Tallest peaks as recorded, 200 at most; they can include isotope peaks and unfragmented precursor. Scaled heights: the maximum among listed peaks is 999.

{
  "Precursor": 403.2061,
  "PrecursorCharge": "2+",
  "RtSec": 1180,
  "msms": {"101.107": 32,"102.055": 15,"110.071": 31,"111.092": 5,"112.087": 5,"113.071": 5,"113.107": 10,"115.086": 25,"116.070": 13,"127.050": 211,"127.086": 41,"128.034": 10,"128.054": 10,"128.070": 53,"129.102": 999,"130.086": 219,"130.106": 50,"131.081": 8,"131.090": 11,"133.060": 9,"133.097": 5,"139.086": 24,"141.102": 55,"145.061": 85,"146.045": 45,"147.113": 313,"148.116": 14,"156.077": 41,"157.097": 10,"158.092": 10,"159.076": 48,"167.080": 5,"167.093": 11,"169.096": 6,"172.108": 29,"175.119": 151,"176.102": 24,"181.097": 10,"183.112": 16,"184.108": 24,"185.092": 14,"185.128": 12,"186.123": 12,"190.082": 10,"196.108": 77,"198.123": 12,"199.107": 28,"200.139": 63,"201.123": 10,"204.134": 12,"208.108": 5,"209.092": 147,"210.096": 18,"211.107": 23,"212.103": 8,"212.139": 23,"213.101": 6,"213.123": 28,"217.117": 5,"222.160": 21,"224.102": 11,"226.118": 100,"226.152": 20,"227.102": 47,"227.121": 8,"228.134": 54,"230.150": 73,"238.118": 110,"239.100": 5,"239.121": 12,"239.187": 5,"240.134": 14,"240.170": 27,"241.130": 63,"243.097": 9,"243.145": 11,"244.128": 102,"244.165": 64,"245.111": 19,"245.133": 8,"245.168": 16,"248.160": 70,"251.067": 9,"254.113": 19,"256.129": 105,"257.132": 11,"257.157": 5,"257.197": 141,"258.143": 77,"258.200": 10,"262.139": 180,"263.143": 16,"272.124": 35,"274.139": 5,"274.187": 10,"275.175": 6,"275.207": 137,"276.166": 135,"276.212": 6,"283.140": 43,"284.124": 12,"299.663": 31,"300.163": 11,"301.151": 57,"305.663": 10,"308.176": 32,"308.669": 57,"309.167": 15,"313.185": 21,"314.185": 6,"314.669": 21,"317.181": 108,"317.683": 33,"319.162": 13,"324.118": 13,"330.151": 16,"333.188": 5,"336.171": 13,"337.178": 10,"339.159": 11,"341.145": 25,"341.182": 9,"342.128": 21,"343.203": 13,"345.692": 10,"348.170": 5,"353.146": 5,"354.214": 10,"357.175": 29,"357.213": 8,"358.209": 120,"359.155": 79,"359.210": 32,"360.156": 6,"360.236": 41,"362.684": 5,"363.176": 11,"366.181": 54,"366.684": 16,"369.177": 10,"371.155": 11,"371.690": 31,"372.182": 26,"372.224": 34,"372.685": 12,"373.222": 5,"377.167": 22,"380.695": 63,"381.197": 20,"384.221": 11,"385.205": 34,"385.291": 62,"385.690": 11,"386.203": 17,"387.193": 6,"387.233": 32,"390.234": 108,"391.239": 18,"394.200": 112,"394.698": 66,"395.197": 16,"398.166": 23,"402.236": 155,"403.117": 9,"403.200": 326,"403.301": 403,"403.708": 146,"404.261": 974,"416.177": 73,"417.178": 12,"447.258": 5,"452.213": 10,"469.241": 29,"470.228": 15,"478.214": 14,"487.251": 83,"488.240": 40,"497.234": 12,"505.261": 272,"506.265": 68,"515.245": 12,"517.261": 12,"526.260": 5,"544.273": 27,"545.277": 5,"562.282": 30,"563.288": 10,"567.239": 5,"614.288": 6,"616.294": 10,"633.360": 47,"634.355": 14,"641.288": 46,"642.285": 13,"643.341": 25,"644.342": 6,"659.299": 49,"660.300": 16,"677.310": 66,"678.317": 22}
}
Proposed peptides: {"GDKKDDK": "low"}
Observed mass: 804.398 Da
Identified fragments:
| m/z | ion |
|---|---|
| 147.113 | y1 |
| 262.139 | y2 |
| 377.167 | y3 |
| 505.261 | y4 |
| 633.360 | y5 |
| 317.181 | y5^2 |
| 301.151 | b3 |
| 544.273 | b5 |
| 659.299 | b6 |
| 330.151 | b6^2 |
| 129.102 | y1-H2O |
| 130.086 | y1-NH3 |
| 244.128 | y2-H2O |
| 245.111 | y2-NH3 |
| 359.155 | y3-H2O |
| 487.251 | y4-H2O |
| 488.240 | y4-NH3 |
| 308.176 | y5-H2O^2 |
| 308.669 | y5-NH3^2 |
| 366.181 | y6-NH3^2 |
| 283.140 | b3-H2O |
| 284.124 | b3-NH3 |
| 526.260 | b5-H2O |
| 641.288 | b6-H2O |
| 145.061 | a2 |
| 394.200 | precursor-H2O^2 |
| 372.224 | internal DKK |
| 101.107 | imm(K) |
| 130.106 | y1-H2O isotope |
| 131.090 | y1-NH3 isotope |
| 148.116 | y1 isotope |
| 245.133 | y2-H2O isotope |
| 263.143 | y2 isotope |
| 309.167 | y5-NH3^2 isotope |
| 317.683 | y5^2 isotope |
| 360.156 | y3-H2O isotope |
| 366.684 | y6-NH3^2 isotope |
| 394.698 | precursor-H2O^2 isotope |
| 395.197 | precursor-H2O^2 2nd isotope |
| 506.265 | y4 isotope |
| 545.277 | b5 isotope |
| 660.300 | b6 isotope |

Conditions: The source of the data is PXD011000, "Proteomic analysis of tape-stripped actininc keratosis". The sample was prepared from Homo sapiens. Conditions of this sample: material: skin stratum corneum (tape strip); clinical group: normal skin. Peptides were produced with trypsin as the protease. How were the spectra acquired? On Q Exactive, using HCD.